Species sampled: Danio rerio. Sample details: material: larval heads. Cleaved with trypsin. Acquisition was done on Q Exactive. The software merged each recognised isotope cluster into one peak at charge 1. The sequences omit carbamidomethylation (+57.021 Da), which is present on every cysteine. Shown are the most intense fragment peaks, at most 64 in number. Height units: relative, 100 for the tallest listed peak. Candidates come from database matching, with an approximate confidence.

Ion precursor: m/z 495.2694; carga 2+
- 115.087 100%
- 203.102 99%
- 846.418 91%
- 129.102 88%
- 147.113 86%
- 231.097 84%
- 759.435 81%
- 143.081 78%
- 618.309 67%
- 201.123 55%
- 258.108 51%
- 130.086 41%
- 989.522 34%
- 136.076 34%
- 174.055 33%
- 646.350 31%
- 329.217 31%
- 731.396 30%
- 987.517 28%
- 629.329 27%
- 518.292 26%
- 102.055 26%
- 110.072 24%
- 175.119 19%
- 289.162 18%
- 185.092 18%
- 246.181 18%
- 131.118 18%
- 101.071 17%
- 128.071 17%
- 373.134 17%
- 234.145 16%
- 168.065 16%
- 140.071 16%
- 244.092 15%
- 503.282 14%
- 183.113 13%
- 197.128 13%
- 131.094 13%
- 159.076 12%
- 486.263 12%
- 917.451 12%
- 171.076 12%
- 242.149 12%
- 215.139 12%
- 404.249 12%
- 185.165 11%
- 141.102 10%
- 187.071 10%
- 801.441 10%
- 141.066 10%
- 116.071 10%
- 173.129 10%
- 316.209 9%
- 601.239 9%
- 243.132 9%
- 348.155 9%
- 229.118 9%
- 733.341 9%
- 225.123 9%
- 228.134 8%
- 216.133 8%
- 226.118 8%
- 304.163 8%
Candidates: {"TEIQNGLSK": "90%"}
PTMs: none; Elemental formula: C41H72N12O16; Theoretical neutral mass: 988.5189 Da; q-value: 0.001; Organism: Danio rerio; Observed mass: 988.524 Da; Order not fixed by the main ion series: T1-E2, G6-L7
Peak labels:
101.071,immonium Q
102.055,immonium E
129.102,y1-H2O
130.086,y1-NH3
147.113,y1
203.102,a2
216.133,y2-H2O
231.097,b2
234.145,y2
329.217,y3-H2O
404.249,y4
486.263,parent-H2O++
518.292,y5
629.329,y6-NH3
646.350,y6
759.435,y7
989.522,parent